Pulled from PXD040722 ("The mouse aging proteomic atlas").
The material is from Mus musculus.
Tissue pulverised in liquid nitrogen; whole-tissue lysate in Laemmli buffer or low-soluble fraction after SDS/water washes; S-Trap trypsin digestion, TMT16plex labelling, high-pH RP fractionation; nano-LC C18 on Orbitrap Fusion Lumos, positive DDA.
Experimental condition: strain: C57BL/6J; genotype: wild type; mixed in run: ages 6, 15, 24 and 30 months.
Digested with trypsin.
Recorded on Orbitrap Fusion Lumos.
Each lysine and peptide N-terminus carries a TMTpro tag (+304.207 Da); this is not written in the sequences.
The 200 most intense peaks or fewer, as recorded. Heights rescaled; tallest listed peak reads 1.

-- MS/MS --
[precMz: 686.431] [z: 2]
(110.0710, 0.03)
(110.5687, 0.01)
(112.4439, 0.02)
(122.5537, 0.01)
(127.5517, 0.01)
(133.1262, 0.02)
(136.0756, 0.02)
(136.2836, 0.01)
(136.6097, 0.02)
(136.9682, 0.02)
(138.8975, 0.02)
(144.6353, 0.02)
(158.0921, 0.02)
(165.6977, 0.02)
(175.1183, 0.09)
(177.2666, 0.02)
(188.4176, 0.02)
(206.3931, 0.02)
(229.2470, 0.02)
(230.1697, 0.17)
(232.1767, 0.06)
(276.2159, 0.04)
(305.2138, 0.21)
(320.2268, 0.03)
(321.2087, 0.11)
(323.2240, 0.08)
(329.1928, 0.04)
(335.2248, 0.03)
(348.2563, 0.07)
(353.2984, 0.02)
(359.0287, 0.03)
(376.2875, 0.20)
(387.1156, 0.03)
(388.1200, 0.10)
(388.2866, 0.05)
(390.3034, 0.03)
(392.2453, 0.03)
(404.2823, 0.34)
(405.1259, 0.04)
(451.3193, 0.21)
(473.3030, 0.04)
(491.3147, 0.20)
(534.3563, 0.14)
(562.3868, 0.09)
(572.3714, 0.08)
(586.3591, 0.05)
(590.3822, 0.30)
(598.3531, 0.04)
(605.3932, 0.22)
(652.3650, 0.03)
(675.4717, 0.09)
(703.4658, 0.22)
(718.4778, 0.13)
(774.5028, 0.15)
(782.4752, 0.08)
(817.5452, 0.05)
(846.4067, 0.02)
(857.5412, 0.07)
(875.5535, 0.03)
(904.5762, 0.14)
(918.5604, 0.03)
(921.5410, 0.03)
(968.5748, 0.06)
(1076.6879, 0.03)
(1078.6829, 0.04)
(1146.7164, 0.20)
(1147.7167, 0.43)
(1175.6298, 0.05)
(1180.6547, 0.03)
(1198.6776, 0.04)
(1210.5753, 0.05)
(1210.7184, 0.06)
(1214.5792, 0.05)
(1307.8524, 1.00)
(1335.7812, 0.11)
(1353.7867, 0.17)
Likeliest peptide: VSVIAM(ox)K
Probability: 99%
Intensity explained: 46%; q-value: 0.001; Protein match: Tenascin (Tnc, Q80YX1); Residues whose order the peaks leave open: none
Peaks accounted for: {"305.2138": "whole tag", "376.2875": "a1", "404.2823": "b1", "451.3193": "y1", "473.3030": "b2-H2O", "491.3147": "b2", "534.3563": "y2-CH4SO", "562.3868": "a3", "572.3714": "b3-H2O", "590.3822": "b3", "598.3531": "y2", "605.3932": "y3-CH4SO", "652.3650": "y3-NH3", "675.4717": "a4", "703.4658": "b4", "718.4778": "y4-CH4SO", "774.5028": "b5", "782.4752": "y4", "817.5452": "y5-CH4SO", "857.5412": "b6-CH4SO", "904.5762": "y6-CH4SO", "921.5410": "b6", "968.5748": "y6"}